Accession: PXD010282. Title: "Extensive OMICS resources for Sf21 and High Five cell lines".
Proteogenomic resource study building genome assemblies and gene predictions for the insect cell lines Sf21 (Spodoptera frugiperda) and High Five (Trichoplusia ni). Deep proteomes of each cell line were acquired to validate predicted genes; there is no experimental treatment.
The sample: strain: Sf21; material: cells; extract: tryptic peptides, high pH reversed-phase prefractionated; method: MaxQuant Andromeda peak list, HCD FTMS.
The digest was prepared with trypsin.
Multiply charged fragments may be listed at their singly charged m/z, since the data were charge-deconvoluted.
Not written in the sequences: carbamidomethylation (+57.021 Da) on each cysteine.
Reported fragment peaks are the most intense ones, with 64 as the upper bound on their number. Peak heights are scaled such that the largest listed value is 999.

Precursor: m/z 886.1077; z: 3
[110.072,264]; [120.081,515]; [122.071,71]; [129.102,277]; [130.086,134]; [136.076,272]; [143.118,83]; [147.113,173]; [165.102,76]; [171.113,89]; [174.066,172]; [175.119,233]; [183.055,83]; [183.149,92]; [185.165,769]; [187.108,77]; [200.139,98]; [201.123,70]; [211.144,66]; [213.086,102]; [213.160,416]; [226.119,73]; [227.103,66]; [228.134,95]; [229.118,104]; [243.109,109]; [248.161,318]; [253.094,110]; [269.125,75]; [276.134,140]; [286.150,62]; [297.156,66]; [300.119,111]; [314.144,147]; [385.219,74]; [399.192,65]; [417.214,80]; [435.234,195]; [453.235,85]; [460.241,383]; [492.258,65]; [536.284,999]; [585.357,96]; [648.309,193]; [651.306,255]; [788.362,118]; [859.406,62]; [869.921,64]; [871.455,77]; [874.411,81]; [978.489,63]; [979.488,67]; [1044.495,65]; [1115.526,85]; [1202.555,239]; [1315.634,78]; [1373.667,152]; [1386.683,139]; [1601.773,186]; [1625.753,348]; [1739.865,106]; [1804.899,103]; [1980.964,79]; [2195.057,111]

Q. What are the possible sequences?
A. LVAGGGAVEMAVSQALSANAAHN[Deamidated]TPYR [confident]

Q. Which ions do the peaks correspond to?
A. y1 at 175.119; y3 at 435.234; y4 at 536.284; y5 at 651.306; y6 at 788.362; y7 at 859.406; y9 at 1044.495; y10 at 1115.526; y11 at 1202.555; y12 at 1315.634; y13 at 1386.683; y15 at 1601.773; b2 at 213.160; a2 at 185.165; internal VA-CO at 143.118; internal VA at 171.113; internal VS at 187.108; internal LS at 201.123; internal VAG at 228.134; internal VE at 229.118; internal AGGG at 243.109; internal HN[Deamidated] at 253.094; imm. H at 110.072; imm. Y at 136.076

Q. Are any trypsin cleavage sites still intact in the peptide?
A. Zero missed sites.